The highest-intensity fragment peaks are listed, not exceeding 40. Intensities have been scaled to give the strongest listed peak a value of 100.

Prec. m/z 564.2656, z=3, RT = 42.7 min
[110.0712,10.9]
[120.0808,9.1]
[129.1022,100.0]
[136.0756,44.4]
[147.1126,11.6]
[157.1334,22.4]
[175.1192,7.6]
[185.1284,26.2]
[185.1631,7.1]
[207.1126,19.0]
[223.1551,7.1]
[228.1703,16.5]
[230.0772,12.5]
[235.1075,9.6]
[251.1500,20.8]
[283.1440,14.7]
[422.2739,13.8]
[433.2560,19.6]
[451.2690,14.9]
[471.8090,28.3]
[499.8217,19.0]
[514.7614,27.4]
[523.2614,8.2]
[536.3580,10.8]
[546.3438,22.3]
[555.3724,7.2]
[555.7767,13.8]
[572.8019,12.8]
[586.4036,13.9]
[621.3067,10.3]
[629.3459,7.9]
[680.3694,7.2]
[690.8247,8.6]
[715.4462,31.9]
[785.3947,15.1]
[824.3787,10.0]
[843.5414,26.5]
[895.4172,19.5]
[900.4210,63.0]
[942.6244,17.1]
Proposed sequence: YFINTM(ox)EDGSGQGKK
Posterior probability: 60%
Observed mass: 1689.775 Da
Peaks accounted for: 120.0808: Imm-F, 129.1022: y1-H2O, 136.0756: Imm-Y, 147.1126: y1, 283.1440: a2, 621.3067: b5-H2O, 690.8247: y13++

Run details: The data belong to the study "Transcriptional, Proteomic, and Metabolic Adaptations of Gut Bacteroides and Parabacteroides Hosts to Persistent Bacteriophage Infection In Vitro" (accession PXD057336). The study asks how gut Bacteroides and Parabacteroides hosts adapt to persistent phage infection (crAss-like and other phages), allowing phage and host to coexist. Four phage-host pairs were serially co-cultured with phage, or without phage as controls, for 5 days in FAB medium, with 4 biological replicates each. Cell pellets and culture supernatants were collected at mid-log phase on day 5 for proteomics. The protein sample was treated with trypsin for digestion. Setup: Orbitrap Exploris 480, HCD.